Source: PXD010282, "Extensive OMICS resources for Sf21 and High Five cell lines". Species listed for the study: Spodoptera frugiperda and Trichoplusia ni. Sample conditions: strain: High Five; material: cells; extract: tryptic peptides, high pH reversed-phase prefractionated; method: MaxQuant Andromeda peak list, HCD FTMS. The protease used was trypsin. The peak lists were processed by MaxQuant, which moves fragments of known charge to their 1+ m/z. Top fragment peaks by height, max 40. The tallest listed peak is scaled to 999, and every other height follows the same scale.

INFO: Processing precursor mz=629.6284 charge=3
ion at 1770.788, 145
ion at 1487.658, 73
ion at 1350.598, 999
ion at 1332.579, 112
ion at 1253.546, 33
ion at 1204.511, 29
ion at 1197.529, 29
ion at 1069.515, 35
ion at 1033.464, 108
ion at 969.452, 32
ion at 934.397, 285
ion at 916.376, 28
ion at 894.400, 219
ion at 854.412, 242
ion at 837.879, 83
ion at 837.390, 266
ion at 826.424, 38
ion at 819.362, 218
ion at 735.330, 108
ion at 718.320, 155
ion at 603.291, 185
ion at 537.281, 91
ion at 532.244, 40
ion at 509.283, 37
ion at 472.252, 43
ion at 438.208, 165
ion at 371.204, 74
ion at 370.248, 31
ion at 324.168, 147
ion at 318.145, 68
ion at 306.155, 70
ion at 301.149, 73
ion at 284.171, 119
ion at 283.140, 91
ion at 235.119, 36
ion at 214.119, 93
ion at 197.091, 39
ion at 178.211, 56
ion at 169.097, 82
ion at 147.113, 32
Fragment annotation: 147.113 (y1 +K), 284.171 (y2 +H), 371.204 (y3 +S), 472.252 (y4 +T), 603.291 (y5 +M), 718.320 (y6 +D), 819.362 (y7 +T), 934.397 (y8 +D), 1033.464 (y9 +V), 1253.546 (y11 +GY), 1350.598 (y12 +P), 1487.658 (y13 +H), 837.390 (y15++ +SV), 894.400 (y16++ +N), 214.119 (b2 +VN), 301.149 (b3 +S), 537.281 (b5 +VH), 854.412 (b8 +PGY), 916.376 (y8-H2O), 1332.579 (y12-H2O), 735.330 (y13-H2O++), 1770.788 (y16-NH3), 197.091 (b2-NH3), 283.140 (b3-H2O), 509.283 (a5), 826.424 (a8), 235.119 (internal-HP), 306.155 (internal-SVH-H2O), 318.145 (internal-PGY), 324.168 (internal-SVH), 438.208 (internal-NSVH), 532.244 (internal-PGYVD)
Candidates:
- VNSVHPGYVDTDMTSHK: secure
Mods: none
Elemental formula: C80H123N23O28S
Calculated mass: 1885.8629 Da
Mass error: +0.3 ppm
Share of listed intensity explained: 92%
Cleavages seen: 15 of 16
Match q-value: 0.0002
Protein: carbonyl reductase (NADPH) (LOC113497934, A0A7E5VZ36)
Precursor neutral mass: 1885.863 Da
Stretches of unproven order: G7-Y8